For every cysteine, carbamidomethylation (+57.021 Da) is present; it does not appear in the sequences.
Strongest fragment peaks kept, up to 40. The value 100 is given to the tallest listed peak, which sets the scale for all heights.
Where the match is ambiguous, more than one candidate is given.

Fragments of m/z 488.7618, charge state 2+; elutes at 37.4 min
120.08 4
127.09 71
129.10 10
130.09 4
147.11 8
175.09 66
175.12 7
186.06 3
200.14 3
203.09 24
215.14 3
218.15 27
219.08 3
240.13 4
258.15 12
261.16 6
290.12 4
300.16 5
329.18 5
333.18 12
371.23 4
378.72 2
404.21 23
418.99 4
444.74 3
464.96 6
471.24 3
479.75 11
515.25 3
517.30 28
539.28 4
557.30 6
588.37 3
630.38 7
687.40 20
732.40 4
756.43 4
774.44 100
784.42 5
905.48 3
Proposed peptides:
1. AMSGLIADAK (confidence 0.99)
PTMs: none | Elemental formula: C41H73N11O14S | Cleavages seen: 9 of 9 | Protein's organism: Homo sapiens | Precursor neutral mass: 975.509 Da | Order taken from the database: none
Peak annotations: 129.10 [y1-H2O], 130.09 [y1-NH3], 147.11 [y1], 175.09 [a2], 200.14 [y2-H2O], 203.09 [b2], 218.15 [y2], 219.08 [MS internal], 240.13 [SGL-H2O internal], 258.15 [SGL internal], 290.12 [b3], 300.16 [IAD internal], 333.18 [y3], 371.23 [SGLI internal], 378.72 [y8-H2O(2+)], 404.21 [y4], 517.30 [y5], 630.38 [y6], 687.40 [y7], 756.43 [y8-H2O], 774.44 [y8], 905.48 [y9]

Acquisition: Sample origin: Homo sapiens. Fragmentation mode: HCD.